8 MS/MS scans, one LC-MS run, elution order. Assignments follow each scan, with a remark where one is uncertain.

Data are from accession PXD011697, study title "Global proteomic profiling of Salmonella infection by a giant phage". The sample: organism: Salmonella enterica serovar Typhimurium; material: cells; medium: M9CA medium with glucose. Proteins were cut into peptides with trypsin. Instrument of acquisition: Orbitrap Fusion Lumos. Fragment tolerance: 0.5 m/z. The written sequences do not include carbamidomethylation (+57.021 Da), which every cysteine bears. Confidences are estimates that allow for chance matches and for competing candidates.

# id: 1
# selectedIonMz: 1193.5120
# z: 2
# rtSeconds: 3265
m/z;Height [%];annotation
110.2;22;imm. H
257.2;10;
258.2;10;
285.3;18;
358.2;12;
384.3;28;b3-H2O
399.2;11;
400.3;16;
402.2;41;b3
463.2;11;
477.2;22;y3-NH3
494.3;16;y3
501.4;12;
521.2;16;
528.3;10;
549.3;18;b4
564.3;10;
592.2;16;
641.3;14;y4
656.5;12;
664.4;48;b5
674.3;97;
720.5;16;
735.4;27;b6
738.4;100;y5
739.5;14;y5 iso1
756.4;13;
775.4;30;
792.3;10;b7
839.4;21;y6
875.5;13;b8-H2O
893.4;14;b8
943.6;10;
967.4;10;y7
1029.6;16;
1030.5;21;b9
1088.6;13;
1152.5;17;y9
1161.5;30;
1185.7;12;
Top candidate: YTHFDAGTHGFNAQTPM[+15.9949]W[+31.9898]EK (0.90)
Mass error: -1.1 ppm; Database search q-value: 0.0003; Neutral mass: 2385.009 Da; Residues the ladder does not order: Y1-H3, G10-F11, N12-A13, W18-K20

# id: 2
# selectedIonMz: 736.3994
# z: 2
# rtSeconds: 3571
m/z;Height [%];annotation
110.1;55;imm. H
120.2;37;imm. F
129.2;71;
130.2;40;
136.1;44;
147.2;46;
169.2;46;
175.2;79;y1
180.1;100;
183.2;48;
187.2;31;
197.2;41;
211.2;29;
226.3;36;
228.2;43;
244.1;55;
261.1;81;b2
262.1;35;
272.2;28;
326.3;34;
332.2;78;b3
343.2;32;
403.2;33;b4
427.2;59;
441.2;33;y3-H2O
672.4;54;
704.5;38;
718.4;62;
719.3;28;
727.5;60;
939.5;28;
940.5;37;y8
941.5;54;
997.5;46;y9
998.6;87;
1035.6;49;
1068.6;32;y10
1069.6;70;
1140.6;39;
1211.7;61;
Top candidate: IM[+15.9949]AAAGPLAVTFHR as its M+1 isotope (0.90)
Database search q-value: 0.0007; Neutral mass: 1470.784 Da (M+1 peak); Residues the ladder does not order: I1-M2, P7-H13

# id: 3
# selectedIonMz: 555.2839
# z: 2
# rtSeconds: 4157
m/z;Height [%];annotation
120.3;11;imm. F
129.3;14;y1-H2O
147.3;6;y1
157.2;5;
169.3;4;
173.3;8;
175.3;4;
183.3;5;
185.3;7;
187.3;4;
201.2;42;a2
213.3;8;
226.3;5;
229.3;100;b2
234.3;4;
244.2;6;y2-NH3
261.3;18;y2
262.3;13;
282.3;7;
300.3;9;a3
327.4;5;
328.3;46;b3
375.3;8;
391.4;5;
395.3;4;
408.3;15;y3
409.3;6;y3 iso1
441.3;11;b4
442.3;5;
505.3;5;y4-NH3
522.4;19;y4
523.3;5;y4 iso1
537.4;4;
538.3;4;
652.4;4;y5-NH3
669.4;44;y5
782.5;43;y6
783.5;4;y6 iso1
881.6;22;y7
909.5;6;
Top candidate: [+26.0157]-SDVLFNFNK (0.85); else anything else (0.15)
Mass error: -1.9 ppm; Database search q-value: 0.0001; Neutral mass: 1108.553 Da; Residues the ladder does not order: S1-D2

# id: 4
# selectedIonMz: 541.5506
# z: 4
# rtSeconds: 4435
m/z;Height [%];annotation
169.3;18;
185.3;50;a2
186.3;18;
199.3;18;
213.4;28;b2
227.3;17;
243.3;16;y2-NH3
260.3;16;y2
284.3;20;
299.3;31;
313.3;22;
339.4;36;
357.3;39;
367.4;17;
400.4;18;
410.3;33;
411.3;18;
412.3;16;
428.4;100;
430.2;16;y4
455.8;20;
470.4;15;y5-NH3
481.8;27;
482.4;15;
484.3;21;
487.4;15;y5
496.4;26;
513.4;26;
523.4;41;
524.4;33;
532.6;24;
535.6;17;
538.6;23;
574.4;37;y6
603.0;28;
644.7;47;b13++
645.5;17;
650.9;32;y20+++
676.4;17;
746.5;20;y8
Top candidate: LVPAATEGGLHQIETASGAVLK as its M+1 isotope (0.90)
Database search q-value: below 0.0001; Neutral mass: 2162.173 Da (M+1 peak); Residues the ladder does not order: L1-V2, P3-I13, T15-A16, A19-V20, L21-K22

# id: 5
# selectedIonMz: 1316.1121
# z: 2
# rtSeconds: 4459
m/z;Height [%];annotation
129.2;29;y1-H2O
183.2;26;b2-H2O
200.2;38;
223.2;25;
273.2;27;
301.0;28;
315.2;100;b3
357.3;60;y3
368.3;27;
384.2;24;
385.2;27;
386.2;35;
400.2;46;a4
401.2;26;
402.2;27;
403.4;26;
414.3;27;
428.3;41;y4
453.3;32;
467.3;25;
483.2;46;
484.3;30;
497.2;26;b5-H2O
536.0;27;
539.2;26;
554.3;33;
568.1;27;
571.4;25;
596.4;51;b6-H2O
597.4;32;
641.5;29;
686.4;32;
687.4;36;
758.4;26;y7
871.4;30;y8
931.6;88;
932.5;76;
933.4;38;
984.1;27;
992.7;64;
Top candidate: AENISVAQYCQM[+15.9949]ANYLSENAPLK as its M+1 isotope (0.55); else anything else (0.45)
Neutral mass: 2630.210 Da (M+1 peak)

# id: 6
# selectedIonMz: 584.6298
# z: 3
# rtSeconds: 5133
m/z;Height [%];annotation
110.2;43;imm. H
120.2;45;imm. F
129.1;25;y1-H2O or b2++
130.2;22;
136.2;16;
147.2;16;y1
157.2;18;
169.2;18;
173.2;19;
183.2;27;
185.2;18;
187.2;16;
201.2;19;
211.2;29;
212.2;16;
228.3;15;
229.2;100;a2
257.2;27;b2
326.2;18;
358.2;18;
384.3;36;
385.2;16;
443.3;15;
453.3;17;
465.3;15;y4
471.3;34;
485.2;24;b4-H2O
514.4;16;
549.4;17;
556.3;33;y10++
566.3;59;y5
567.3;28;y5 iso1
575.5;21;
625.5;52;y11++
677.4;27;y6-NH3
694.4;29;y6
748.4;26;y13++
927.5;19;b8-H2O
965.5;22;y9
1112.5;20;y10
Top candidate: [+42.0106]-DVFVHFSAIQTNGFK (0.75); else anything else (0.25)
Neutral mass: 1750.868 Da

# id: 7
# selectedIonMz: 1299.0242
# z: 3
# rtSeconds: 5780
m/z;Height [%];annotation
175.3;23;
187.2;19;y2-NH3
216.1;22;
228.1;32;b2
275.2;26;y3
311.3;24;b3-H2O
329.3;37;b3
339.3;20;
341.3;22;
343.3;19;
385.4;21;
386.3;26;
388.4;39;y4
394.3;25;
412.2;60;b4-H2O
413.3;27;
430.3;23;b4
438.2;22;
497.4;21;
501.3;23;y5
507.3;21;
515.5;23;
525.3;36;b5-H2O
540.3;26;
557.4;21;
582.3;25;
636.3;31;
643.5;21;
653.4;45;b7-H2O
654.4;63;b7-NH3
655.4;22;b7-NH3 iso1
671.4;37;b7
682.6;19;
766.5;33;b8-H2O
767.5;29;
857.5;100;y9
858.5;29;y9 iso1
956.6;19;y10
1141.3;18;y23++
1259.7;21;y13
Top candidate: LNTTLGAISGQIDNSQSLQATTLIGHGVM[+15.9949]VPGTTILAGK as its M+1 isotope (0.85); else anything else (0.15)
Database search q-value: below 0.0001; Neutral mass: 3894.051 Da (M+1 peak); Residues the ladder does not order: L1-N2, L5-A7, I8-Q16, S17-H26, G27-M29, P31-T34, A37-K39

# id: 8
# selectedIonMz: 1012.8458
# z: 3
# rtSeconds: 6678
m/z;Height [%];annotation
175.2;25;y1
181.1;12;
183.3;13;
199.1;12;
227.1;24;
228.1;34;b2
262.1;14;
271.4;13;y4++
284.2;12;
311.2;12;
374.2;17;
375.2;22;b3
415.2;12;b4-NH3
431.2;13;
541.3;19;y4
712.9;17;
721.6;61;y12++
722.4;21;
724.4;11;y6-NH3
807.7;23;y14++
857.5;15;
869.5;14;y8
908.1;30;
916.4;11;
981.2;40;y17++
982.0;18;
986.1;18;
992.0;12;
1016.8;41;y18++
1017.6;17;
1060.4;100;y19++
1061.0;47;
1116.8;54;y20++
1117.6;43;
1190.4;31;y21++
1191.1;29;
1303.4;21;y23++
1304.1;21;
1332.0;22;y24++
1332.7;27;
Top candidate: LNM[+15.9949]GPEFLSAFTVGDQLLW[+31.9898]GAAEPLRR (0.80); else anything else (0.20)
Neutral mass: 3035.516 Da